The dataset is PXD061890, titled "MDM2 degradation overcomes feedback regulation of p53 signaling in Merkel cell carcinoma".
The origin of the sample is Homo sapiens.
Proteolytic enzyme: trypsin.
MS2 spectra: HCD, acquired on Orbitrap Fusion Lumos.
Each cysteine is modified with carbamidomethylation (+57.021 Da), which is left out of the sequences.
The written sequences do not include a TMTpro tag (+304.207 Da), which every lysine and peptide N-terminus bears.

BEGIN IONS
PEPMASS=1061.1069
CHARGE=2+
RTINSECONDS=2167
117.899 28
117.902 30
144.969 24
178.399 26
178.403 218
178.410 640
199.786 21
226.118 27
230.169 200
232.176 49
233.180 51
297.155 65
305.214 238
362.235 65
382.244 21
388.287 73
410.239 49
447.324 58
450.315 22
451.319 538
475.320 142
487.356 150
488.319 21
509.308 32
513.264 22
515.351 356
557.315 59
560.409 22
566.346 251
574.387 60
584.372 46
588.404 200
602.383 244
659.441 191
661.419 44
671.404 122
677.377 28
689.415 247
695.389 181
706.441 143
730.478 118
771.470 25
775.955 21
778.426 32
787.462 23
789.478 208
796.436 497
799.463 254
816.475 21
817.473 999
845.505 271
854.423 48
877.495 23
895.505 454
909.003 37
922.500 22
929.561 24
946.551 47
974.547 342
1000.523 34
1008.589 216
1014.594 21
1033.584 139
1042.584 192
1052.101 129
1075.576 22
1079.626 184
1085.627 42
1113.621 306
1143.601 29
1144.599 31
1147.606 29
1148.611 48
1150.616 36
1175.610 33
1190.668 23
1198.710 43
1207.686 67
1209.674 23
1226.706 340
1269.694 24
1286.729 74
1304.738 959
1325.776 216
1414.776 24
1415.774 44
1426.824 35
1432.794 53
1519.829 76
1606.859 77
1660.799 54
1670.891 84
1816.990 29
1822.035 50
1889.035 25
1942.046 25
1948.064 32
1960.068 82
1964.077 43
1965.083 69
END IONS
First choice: PLSSQPQAIVTEDK 99%
Formula: C81[13C]14H159N19[15N]4O30 | Calculated mass: 2120.1974 Da | Matched intensity: 67% | Taxon: Homo sapiens | Precursor neutral mass: 2120.199 Da | Stretches of unproven order: P1-L2
Peak assignments:
451.319 y1
566.346 y2
695.389 y3
796.436 y4
895.505 y5
1008.589 y6
1079.626 y7
1207.686 y8
1304.738 y9
1432.794 y10
1519.829 y11
1606.859 y12
515.351 b2
602.383 b3
689.415 b4
817.473 b5
1042.584 b7
1113.621 b8
1226.706 b9
1325.776 b10
1426.824 b11
1670.891 b13
677.377 y3-H2O
778.426 y4-H2O
877.495 y5-H2O
1190.668 y8-NH3
1286.729 y9-H2O
1414.776 y10-H2O
1415.774 y10-NH3
584.372 b3-H2O
671.404 b4-H2O
799.463 b5-H2O
1209.674 b9-NH3
487.356 a2
574.387 a3
661.419 a4
789.478 a5
1014.594 a7
1085.627 a8
1198.710 a9
1052.101 prec-H2O^2+
226.118 internal-QP
297.155 internal-PQA
410.239 internal-PQAI
509.308 internal-PQAIV
305.214 whole tag